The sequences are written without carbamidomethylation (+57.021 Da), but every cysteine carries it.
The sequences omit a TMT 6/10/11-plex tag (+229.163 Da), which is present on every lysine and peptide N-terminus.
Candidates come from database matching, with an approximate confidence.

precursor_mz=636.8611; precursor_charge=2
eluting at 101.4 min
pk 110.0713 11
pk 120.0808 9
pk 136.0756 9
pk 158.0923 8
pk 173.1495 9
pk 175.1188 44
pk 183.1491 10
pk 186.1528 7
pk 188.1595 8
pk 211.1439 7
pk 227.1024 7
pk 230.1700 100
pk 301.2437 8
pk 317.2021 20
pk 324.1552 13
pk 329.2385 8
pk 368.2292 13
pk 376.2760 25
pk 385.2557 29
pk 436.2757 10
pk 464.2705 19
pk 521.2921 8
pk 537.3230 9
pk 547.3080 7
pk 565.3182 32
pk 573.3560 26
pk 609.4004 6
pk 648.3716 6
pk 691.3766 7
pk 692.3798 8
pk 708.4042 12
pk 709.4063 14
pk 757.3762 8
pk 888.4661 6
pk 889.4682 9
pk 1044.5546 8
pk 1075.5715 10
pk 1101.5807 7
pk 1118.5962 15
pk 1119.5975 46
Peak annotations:
  120.0808 imm. F
  158.0923 y1-NH3
  175.1188 y1
  230.1700 intact tag
  317.2021 b1
  324.1552 int(PPE)
  368.2292 y3-NH3
  385.2557 y3
  436.2757 a2
  464.2705 b2
  537.3230 a3
  547.3080 b3-H2O
  565.3182 b3
  691.3766 y6-NH3
  708.4042 y6
  888.4661 b6
Possible sequences:
1. SFTPPEPLR (very high)
Mods: only the fixed ones; Molecular formula: C56[13C]4H94N13[15N]O16; Calculated mass: 1271.7077 Da; Share of listed intensity explained: 55%; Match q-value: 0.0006; From protein: Laminin subunit alpha-5 (A0A480MW82); Protein's organism: Sus scrofa; Precursor neutral mass: 1271.708 Da

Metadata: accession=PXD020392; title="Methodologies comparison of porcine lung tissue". Sample from Sus scrofa domesticus. Proteolytic enzyme: trypsin. For these measurements the instrument was Orbitrap Fusion Lumos and fragmentation was done by HCD.